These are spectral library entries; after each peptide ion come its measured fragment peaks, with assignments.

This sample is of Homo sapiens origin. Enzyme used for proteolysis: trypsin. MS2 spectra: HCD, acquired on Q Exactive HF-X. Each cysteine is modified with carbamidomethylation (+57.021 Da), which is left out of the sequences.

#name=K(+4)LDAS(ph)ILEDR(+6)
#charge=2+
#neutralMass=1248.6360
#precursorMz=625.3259
    Peak m/z       I(rel)          Ion
======================================
     906.461        100.0     y8-H3PO4
     576.340         95.3 prec-H3PO4++
    1019.545         55.6     y9-H3PO4
     791.436         44.5     y7-H3PO4
     296.166         20.8           y2
     720.398         20.6     y6-H3PO4
     567.830         16.9
     452.214         14.8
     575.836         14.6
     538.294         14.5           y4
     300.268         10.0
     361.239          9.9           b3
     425.211          9.9           y3
     201.190          9.6
     655.331          9.0
     651.379          8.9           y5
     246.212          8.4           b2
    1029.527          7.8
     567.331          7.2
    1004.439          7.0           y8
     585.345          7.0
     889.431          6.9
     228.201          6.8       b2-H2O
     971.533          5.1     b9-H3PO4
    1117.530          4.9           y9
     856.510          4.7     b8-H3PO4
     924.469          4.7
     526.290          4.4
     229.186          4.4       b2-NH3
     616.316          4.3   prec-H2O++
    1047.537          4.2
     298.174          3.9
     818.376          3.6           y6
     434.203          3.5
     200.184          3.5
     905.457          3.4
     201.123          3.4
     585.855          3.3
     614.377          3.2     b6-H3PO4
     888.443          3.2
    1037.535          3.2
     615.369          3.1
     906.243          3.1
     462.287          3.0
     954.470          3.0
     343.228          3.0       b3-H2O
     404.281          3.0
     509.215          2.9
     369.177          2.8
    1018.529          2.8
     453.210          2.7
     703.369          2.7
     218.215          2.6           a2
     647.854          2.6
     697.294          2.6
     616.810          2.5   prec-NH3++
     908.460          2.5
     835.417          2.5
     324.576          2.4
     652.372          2.4
     620.249          2.4
     330.111          2.3
     425.152          2.3
     617.337          2.3
END
Estimated probability: 0.99

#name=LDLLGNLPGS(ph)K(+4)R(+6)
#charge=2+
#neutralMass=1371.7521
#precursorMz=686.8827
    Peak m/z       I(rel)          Ion
======================================
     820.504        100.0     y8-H3PO4
     536.355         94.0     y5-H3PO4
     234.124         67.2
     342.203         61.6           b3
     637.888         53.8 prec-H3PO4++
     262.119         47.9
     914.538         43.1
     361.187         36.3
     229.119         33.6           b2
     933.587         26.7     y9-H3PO4
     918.481         22.7           y8
     634.334         21.4           y5
     414.986         21.2
    1013.609         20.2
     767.477         19.9
     649.438         17.8     y6-H3PO4
     216.098         17.4
     763.486         17.3     y7-H3PO4
     523.841         16.6  y10-H3PO4++
     535.349         16.1
     819.495         15.0
     803.478         15.0
     581.345         14.8  y11-H3PO4++
     467.295         14.2   y9-H3PO4++
    1012.514         13.7
     630.417         13.5
     608.967         12.8
     347.260         12.6
     354.983         12.2
     626.354         11.1           b6
     313.259         11.0           y2
     285.156         10.4      int LGN
     629.383         10.1
     609.324         10.0       b6-NH3
     529.365          9.9
     739.434          9.9           b7
     932.573          9.7
     580.843          9.1
    1014.599          8.6
     865.444          8.5
     947.559          8.4
     507.307          8.3
     399.228          8.2
     861.442          7.9
    1111.587          7.7
     934.578          7.5
     439.303          7.4     y4-H3PO4
     637.387          7.3
     201.123          7.2           a2
     572.837          6.8        y10++
     628.876          6.7
     913.538          6.7
     416.279          6.6
     541.279          6.5
     398.242          6.5     int LLGN
     410.755          6.5   y8-H3PO4++
     802.475          6.3
     728.382          6.3
     928.469          6.3
     568.290          6.3
     513.266          6.2
    1031.578          6.2           y9
     457.773          6.1
     768.470          6.1
END
Estimated probability: 0.99